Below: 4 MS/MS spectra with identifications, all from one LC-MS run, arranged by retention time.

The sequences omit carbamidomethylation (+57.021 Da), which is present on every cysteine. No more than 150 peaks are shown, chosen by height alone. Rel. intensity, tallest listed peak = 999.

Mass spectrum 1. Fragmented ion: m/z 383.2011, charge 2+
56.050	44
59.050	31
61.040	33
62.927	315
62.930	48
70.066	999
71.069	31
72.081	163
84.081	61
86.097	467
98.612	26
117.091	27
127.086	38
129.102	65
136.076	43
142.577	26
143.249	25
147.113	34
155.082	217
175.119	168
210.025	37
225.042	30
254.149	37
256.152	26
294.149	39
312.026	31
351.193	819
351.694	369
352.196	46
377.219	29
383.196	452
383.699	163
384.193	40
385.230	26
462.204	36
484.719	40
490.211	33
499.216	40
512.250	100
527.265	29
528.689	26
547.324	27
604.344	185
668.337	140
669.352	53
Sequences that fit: {"PGVAFM(ox)K": 0.99}
Modified residues: oxidation on M6 | Organism: Synechocystis sp. | Residues the ladder does not order: A4-F5
Assigned peaks:
- 70.066: immonium P
- 71.069: immonium P isotope
- 72.081: immonium V
- 84.081: immonium K-NH3
- 127.086: a2
- 129.102: y1-H2O
- 147.113: y1
- 155.082: b2
- 254.149: b3
- 294.149: y2
- 377.219: y3-CH4SO
- 512.250: y4
- 547.324: y5-CH4SO
- 604.344: y6-CH4SO
- 668.337: y6

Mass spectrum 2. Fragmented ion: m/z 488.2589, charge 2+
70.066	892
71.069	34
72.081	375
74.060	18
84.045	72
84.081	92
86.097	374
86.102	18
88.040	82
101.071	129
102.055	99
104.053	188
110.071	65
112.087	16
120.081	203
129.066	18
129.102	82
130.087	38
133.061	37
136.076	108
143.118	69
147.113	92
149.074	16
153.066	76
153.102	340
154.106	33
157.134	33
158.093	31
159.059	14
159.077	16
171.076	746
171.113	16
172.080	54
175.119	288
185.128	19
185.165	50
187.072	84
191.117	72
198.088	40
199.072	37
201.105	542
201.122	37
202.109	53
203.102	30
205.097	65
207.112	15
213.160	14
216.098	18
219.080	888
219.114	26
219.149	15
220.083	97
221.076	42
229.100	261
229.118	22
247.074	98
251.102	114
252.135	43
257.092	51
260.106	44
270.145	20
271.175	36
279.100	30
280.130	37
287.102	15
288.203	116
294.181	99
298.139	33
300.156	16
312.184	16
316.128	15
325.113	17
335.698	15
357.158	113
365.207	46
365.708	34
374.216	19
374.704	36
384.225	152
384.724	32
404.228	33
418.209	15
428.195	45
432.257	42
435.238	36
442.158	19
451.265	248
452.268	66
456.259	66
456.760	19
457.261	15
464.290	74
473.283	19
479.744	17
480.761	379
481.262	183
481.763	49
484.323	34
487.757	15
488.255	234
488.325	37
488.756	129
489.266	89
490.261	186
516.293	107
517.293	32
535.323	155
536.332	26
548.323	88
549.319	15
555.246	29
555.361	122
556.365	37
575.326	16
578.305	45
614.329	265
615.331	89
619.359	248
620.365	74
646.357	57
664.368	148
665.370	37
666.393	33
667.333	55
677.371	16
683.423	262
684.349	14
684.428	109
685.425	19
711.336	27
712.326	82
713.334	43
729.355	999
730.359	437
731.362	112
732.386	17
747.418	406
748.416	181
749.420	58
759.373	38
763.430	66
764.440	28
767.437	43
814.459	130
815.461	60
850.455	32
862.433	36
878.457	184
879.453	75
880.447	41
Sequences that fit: {"PMQALM(ox)LR": 0.99}
Modified residues: oxidation on M6 | Organism: Synechocystis sp. | Residues the ladder does not order: none
Assigned peaks:
- 70.066: immonium P
- 71.069: immonium P isotope
- 84.045: immonium Q-NH3
- 86.097: immonium L/I
- 101.071: immonium Q
- 104.053: immonium M
- 112.087: immonium R-NH3
- 158.093: y1-NH3
- 175.119: y1
- 201.105: a2
- 202.109: a2 isotope
- 229.100: b2
- 271.175: y2-NH3
- 288.203: y2
- 357.158: b3
- 374.216: y6++
- 418.209: y3-NH3
- 428.195: b4
- 435.238: y3
- 456.259: p-CH4SO++
- 456.760: p-CH4SO++ isotope
- 457.261: p-CH4SO++ 2nd isotope
- 479.744: p-NH3++
- 484.323: y4-CH4SO
- 548.323: y4
- 555.361: y5-CH4SO
- 556.365: y5-CH4SO isotope
- 619.359: y5
- 620.365: y5 isotope
- 683.423: y6-CH4SO
- 684.428: y6-CH4SO isotope
- 747.418: y6
- 748.416: y6 isotope
- 749.420: y6 2nd isotope
- 814.459: y7-CH4SO
- 815.461: y7-CH4SO isotope
- 878.457: y7

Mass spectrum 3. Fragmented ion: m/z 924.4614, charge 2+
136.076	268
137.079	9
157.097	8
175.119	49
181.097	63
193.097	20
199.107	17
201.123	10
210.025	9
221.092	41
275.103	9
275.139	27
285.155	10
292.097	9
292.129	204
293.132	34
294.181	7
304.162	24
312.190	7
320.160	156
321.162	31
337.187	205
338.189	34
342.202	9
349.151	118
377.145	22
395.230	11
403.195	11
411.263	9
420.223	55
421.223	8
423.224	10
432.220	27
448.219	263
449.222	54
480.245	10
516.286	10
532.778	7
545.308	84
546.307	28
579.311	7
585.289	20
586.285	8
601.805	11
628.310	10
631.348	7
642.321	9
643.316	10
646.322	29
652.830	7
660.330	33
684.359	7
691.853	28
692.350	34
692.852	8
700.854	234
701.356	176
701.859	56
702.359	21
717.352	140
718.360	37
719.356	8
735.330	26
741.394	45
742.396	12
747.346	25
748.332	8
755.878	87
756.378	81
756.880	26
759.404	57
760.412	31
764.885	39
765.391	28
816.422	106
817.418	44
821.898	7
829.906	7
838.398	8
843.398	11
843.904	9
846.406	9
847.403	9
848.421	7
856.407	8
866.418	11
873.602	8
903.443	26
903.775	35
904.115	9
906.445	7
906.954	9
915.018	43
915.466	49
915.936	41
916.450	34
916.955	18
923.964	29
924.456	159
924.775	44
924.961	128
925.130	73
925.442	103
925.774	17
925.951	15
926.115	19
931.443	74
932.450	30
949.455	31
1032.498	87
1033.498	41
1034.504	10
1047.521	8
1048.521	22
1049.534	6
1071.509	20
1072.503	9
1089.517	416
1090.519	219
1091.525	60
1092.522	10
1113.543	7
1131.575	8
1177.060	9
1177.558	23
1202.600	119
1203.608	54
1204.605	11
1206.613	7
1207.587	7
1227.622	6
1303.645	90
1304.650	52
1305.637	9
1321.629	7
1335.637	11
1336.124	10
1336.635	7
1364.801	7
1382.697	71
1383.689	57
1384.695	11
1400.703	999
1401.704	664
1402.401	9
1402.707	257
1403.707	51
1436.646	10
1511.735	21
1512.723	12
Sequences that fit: {"VGYQPTLGTDVGDLQER": 0.99}
Modified residues: none | Organism: Synechocystis sp. | Cleavage: one end was not made by the enzyme | Residues the ladder does not order: V1-G2
Assigned peaks:
- 136.076: immonium Y
- 137.079: immonium Y isotope
- 157.097: b2
- 175.119: y1
- 181.097: int(PT-H2O)
- 193.097: int(GY-CO)
- 199.107: int(PT)
- 221.092: int(GY)
- 292.129: int(YQ)
- 293.132: int(YQ) isotope
- 294.181: int(PTL-H2O)
- 304.162: y2
- 312.190: int(PTL)
- 320.160: b3
- 321.162: b3 isotope
- 349.151: int(GYQ)
- 420.223: a4
- 421.223: a4 isotope
- 432.220: y3
- 448.219: b4
- 449.222: b4 isotope
- 545.308: y4
- 546.307: y4 isotope
- 585.289: int(PTLGTD)
- 601.805: y11++
- 628.310: b6-H2O
- 642.321: y5-H2O
- 646.322: b6
- 660.330: y5
- 691.853: y13-H2O++
- 692.350: y13-H2O++ isotope
- 692.852: y13-H2O++ 2nd isotope
- 700.854: y13++
- 701.356: y13++ isotope
- 701.859: y13++ 2nd isotope
- 702.359: y13++ 3rd isotope
- 717.352: y6
- 718.360: y6 isotope
- 741.394: b7-H2O
- 742.396: b7-H2O isotope
- 755.878: y14-H2O++
- 756.378: y14-H2O++ isotope
- 756.880: y14-H2O++ 2nd isotope
- 759.404: b7
- 760.412: b7 isotope
- 764.885: y14++
- 765.391: y14++ isotope
- 816.422: b8
- 817.418: b8 isotope
- 866.418: y16-NH3++
- 924.456: p++
- 924.961: p++ isotope
- 931.443: y8
- 932.450: y8 isotope
- 1032.498: b10
- 1033.498: b10 isotope
- 1034.504: b10 2nd isotope
- 1071.509: y10-H2O
- 1072.503: y10-H2O isotope
- 1089.517: y10
- 1090.519: y10 isotope
- 1091.525: y10 2nd isotope
- 1092.522: y10 3rd isotope
- 1131.575: b11
- 1202.600: y11
- 1203.608: y11 isotope
- 1204.605: y11 2nd isotope
- 1303.645: y12
- 1304.650: y12 isotope
- 1382.697: y13-H2O
- 1383.689: y13-H2O isotope
- 1384.695: y13-H2O 2nd isotope
- 1400.703: y13
- 1401.704: y13 isotope
- 1402.707: y13 2nd isotope
- 1403.707: y13 3rd isotope
- 1511.735: y14-NH3

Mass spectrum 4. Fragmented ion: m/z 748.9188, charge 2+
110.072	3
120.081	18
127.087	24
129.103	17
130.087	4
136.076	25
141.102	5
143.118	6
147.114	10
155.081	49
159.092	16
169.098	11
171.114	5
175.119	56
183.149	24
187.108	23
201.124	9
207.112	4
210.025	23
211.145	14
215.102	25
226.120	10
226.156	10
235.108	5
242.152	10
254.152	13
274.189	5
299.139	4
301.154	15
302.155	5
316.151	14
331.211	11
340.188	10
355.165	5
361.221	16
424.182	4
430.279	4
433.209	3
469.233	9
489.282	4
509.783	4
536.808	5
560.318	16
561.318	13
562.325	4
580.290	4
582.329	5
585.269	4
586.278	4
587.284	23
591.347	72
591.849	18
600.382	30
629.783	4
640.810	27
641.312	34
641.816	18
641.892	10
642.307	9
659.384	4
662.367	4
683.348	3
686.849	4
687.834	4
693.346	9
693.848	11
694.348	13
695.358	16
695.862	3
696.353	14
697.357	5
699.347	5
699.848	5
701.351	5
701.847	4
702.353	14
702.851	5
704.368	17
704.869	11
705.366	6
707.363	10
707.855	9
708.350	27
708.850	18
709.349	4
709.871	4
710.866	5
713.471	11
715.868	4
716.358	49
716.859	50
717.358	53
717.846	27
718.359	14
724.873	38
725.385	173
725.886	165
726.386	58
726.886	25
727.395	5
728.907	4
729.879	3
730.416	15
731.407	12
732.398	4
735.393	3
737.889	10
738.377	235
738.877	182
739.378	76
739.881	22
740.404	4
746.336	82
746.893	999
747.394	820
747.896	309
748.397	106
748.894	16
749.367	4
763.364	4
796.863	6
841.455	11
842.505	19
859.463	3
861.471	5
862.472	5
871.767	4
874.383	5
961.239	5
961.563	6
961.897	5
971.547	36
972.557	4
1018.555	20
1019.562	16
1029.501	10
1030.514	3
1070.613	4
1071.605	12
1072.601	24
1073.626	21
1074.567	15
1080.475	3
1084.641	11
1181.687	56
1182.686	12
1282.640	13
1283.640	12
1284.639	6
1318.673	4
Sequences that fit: {"DVTPIEEIGLVGVR": 0.90}
Modified residues: none | Organism: Synechocystis sp. | Cleavage: one end was not made by the enzyme | Residues the ladder does not order: D1-V2, G9-L10
Assigned peaks:
- 175.119: y1
- 187.108: a2
- 215.102: b2
- 274.189: y2
- 316.151: b3
- 331.211: y3
- 430.279: y4
- 591.347: y11++
- 591.849: y11++ isotope
- 600.382: y6
- 713.471: y7
- 740.404: p-NH3++
- 842.505: y8
- 971.547: y9
- 972.557: y9 isotope
- 1084.641: y10
- 1181.687: y11
- 1182.686: y11 isotope

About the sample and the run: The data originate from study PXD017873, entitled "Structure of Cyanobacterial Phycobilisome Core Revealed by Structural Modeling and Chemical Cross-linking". Organism: Synechocystis sp. PCC 6803 substr. GT-S. Sample conditions: treatment: BS3 chemical cross-linking. The peptides come from proteins digested with trypsin. The spectra were recorded on Q Exactive HF.